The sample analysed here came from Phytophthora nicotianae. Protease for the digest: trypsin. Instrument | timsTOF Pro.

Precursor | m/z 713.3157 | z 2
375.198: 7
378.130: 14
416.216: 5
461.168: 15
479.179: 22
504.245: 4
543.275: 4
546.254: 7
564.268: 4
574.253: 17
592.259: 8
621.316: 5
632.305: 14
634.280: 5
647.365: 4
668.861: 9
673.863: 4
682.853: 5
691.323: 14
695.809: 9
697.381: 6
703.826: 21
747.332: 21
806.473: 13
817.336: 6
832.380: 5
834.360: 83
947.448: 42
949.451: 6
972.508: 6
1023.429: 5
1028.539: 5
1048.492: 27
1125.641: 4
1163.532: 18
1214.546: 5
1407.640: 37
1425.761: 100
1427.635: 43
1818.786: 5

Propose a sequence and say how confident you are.
DFDTLSDQEAER [99%]

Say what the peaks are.
375.198  y3
378.130  b3
461.168  b4-H2O
479.179  b4
504.245  y4
564.268  a5
574.253  b5-H2O
592.259  b5
632.305  y5
747.332  y6
817.336  y7-NH3
834.360  y7
947.448  y8
1048.492  y9
1163.532  y10

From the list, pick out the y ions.
y3, y4, y5, y6, y7, y8, y9 and y10.

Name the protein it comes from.
Uncharacterized protein (L915_08191, W2GWL8), residues 206 to 217 (shared; other genes: 4).